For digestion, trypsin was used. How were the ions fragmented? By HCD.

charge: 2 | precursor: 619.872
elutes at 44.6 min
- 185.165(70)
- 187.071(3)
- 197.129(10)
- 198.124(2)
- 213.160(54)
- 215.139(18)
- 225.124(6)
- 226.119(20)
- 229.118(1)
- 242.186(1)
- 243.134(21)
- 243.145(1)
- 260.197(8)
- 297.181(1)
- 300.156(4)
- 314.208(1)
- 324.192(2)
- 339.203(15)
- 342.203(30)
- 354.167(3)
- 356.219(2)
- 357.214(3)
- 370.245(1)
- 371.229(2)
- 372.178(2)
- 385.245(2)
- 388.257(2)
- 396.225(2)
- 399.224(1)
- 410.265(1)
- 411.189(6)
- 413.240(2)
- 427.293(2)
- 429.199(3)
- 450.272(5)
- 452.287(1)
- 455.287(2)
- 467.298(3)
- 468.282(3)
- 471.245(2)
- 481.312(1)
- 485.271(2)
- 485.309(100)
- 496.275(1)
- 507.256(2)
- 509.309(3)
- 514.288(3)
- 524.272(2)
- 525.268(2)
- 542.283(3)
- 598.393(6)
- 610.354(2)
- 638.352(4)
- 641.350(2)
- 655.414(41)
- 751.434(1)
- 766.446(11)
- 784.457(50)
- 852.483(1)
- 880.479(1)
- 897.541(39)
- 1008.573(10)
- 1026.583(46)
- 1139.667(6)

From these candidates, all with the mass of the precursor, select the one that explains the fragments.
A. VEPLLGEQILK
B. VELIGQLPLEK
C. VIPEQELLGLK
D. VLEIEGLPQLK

Choose D, VLEIEGLPQLK. Matches among the b and y ions: 3 for A, 6 for B, 4 for C and 13 for D.

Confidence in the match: secure
Annotation:
a2: 185.165
internal EG: 187.071
internal PQ-CO: 198.124
b2: 213.160
internal LE-CO: 215.139
internal LE-H2O: 225.124
internal PQ: 226.119
y2-H2O: 242.186
internal LE: 243.134
y2: 260.197
internal IEG: 300.156
a3: 314.208
b3-H2O: 324.192
internal LPQ: 339.203
b3: 342.203
internal EIE-H2O: 354.167
internal LEI: 356.219
y3-H2O: 370.245
y3-NH3: 371.229
internal EIE: 372.178
y3: 388.257
internal GLPQ: 396.225
internal IEGL: 413.240
a4: 427.293
internal EIEG: 429.199
internal LPQL: 452.287
b4: 455.287
y4-H2O: 467.298
y4-NH3: 468.282
y4: 485.309
y5: 598.393
b6: 641.350
y6: 655.414
y7-H2O: 766.446
y7: 784.457
y8: 897.541
y9-H2O: 1008.573
y9: 1026.583
y10: 1139.667